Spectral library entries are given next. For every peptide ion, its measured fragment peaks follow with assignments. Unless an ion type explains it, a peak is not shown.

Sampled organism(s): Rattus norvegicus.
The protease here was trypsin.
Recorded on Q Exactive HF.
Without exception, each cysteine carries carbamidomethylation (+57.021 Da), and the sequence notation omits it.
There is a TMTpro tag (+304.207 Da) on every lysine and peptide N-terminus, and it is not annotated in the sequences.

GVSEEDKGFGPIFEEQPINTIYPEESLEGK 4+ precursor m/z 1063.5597
183.149|0.10 [int(PI-28)];
211.144|0.05 [int(PI)];
216.097|0.05 [int(NT)];
227.102|0.06 [int(PE)];
325.186|0.08 [int(PIN)];
356.145|0.07 [int(PEE)];
426.234|0.07 [int(PINT)];
451.319|0.06 [y1];
508.341|0.29 [y2];
637.383|0.25 [y3];
750.467|0.09 [y4];
837.499|0.13 [y5];
921.448|0.08 [b6];
966.542|0.07 [y6];
1174.627|0.05 [y8-18];
1192.636|0.60 [y8];
1353.750|0.15 [b7];
1355.698|0.32 [y9];
1410.771|0.11 [b8];
1529.844|0.06 [a9];
1557.839|0.40 [b9];
1614.860|0.37 [b10];
1711.913|0.04 [b11];
1797.002|0.13 [a12];
1824.996|0.56 [b12];
1944.070|0.04 [a13];
1972.064|0.28 [b13];
2101.107|0.31 [b14];
2230.150|0.44 [b15];
2330.214|0.15 [a16];
2340.198|0.10 [b16-18];
2358.207|1.00 [b16];
2455.261|0.08 [b17];
2568.344|0.12 [b18];
2682.389|0.05 [b19];
2765.423|0.13 [b20-18];
2783.434|0.08 [b20]
P(correct): 0.99